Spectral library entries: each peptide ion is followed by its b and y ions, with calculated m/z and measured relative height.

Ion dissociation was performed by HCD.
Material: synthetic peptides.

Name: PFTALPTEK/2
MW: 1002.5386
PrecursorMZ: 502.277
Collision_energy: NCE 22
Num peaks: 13
147.113 4 y1
245.128 56 b2
276.155 1 y2
346.176 15 b3
417.213 8 b4
453.750 3 y8++
474.256 23 y4
530.297 11 b5
587.340 11 y5
658.377 21 y6
759.425 100 y7
857.440 2 b8
906.493 25 y8

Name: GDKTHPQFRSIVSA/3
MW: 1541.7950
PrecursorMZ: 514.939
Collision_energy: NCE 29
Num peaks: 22
173.056 5 b2
177.087 100 y2
270.132 5 b5++
276.155 4 y3
301.151 2 b3
382.688 5 b7++
402.198 5 b4
454.253 1 y8++
502.780 49 y9++
539.257 57 b5
571.309 3 y10++
577.789 10 b10++
621.833 8 y11++
632.373 4 y6
634.331 58 b11++
683.865 86 b12++
685.881 14 y12++
727.381 25 b13++
743.394 2 y13++
779.441 12 y7
907.500 4 y8
1004.552 10 y9

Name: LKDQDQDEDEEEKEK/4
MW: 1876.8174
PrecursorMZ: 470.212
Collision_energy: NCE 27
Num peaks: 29
147.113 9 y1
242.186 11 b2
267.150 3 y4++
276.155 8 y2
300.653 21 b5++
331.671 4 y5++
357.213 4 b3
364.682 4 b6++
396.193 14 y6++
404.250 7 y3
422.196 4 b7++
453.706 29 y7++
485.272 7 b4
518.227 31 y8++
533.293 12 y4
546.220 3 y13+++
575.741 100 y9++
577.911 16 b14+++
588.918 70 y14+++
600.299 17 b5
639.770 13 y10++
662.336 15 y5
697.284 11 y11++
728.357 3 b6
791.378 10 y6
801.842 2 b13++
818.826 7 y13++
906.405 13 y7
1150.475 2 y9

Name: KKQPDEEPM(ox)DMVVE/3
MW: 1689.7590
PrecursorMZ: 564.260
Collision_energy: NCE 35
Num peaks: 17
129.102 46 b2++
148.060 100 y1
247.129 34 y2
257.197 4 b2
299.171 1 b5++
363.693 1 b6++
385.256 9 b3
428.214 7 b7++
476.740 13 b8++
477.238 5 y4
597.336 5 b5
607.772 5 b10++
673.292 45 b11++
722.826 9 b12++
726.378 5 b6
772.360 2 b13++
855.421 13 b7

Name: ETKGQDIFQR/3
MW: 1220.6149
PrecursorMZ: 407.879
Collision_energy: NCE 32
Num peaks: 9
175.119 26 y1
225.627 3 y3++
303.178 29 y2
450.246 100 y3
496.270 1 y8++
563.330 10 y4
659.299 6 b6
678.357 6 y5
863.437 5 y7

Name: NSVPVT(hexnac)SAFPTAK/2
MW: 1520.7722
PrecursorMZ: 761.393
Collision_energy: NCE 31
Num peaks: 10
147.113 4 y1
202.082 59 b2
301.151 97 b3
416.250 72 y4
563.319 31 y5
634.356 10 y6
721.388 20 y7
1025.515 4 y8
1124.583 3 y9
1221.636 100 y10

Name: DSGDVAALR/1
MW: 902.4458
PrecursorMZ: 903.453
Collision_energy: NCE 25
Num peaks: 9
175.119 28 y1
288.203 4 y2
375.115 4 b4
430.277 4 y4
529.346 92 y5
545.220 7 b6
616.257 9 b7
729.341 7 b8
788.426 100 y8

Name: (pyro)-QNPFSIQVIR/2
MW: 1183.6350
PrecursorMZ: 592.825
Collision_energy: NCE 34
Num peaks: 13
175.119 24 y1
226.082 3 b2
288.203 17 y2
323.135 27 b3
387.271 16 y3
470.203 10 b4
480.287 25 y8++
515.330 59 y4
557.235 3 b5
628.414 36 y5
715.446 100 y6
862.515 30 y7
959.567 9 y8

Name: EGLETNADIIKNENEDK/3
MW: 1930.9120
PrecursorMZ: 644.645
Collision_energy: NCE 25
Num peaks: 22
147.113 2 y1
187.071 8 b2
262.140 4 y2
300.155 4 b3
429.198 2 b4
438.707 5 y7++
495.249 3 y8++
505.225 2 y4
551.791 5 y9++
609.304 7 y10++
644.289 2 b6
644.823 28 y11++
701.844 45 y12++
748.311 6 y6
752.368 100 y13++
816.889 50 y14++
873.431 6 y15++
876.406 4 y7
901.942 6 y16++
989.490 3 y8
1102.574 1 y9
1217.601 1 y10

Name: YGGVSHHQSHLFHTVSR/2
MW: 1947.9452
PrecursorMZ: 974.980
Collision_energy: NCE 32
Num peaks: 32
175.119 16 y1
262.151 18 y2
278.114 13 b3
361.219 12 y3
462.267 26 y4
464.214 3 b5
599.326 39 y5
601.273 37 b6
674.847 54 y11++
738.332 38 b7
743.377 52 y12++
744.350 4 b13++
746.394 43 y6
786.893 52 y13++
794.874 4 b14++
836.427 9 y14++
844.408 6 b15++
859.478 29 y7
864.938 29 y15++
866.390 35 b8
893.448 25 y16++
953.422 8 b9
996.537 40 y8
1083.569 82 y9
1090.481 12 b10
1203.565 20 b11
1211.628 99 y10
1348.687 100 y11
1350.634 20 b12
1485.746 16 y12
1487.693 7 b13
1572.778 12 y13

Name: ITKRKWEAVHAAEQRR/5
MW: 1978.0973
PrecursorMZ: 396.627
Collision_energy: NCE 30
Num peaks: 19
175.119 17 y1
215.139 3 b2
230.143 62 y3++
289.823 38 y7+++
322.846 3 y8+++
330.183 14 y5++
346.525 7 y9+++
365.701 76 y6++
417.244 7 b10+++
434.231 100 y7++
483.765 31 y8++
507.298 10 b8++
519.284 55 y9++
546.297 17 y13+++
556.832 14 b9++
583.805 24 y10++
588.996 10 y14+++
625.362 3 b10++
676.845 7 y11++

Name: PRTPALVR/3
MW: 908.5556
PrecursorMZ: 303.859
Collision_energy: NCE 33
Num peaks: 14
127.584 4 b2++
175.119 100 y1
178.108 10 b3++
226.634 2 b4++
254.161 55 b2
274.187 66 y2
278.184 2 y5++
355.209 50 b3
387.271 74 y3
406.759 4 y7++
452.262 2 b4
458.309 41 y4
523.299 22 b5
555.361 8 y5

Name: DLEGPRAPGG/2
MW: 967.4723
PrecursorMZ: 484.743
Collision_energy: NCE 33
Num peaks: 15
133.061 1 y2
229.118 63 b2
230.114 33 y3
277.656 5 y6++
301.151 5 y4
306.167 4 y7++
358.161 7 b3
370.688 2 y8++
415.182 2 b4
457.252 3 y5
554.305 35 y6
611.326 100 y7
668.336 3 b6
739.373 6 b7
740.369 72 y8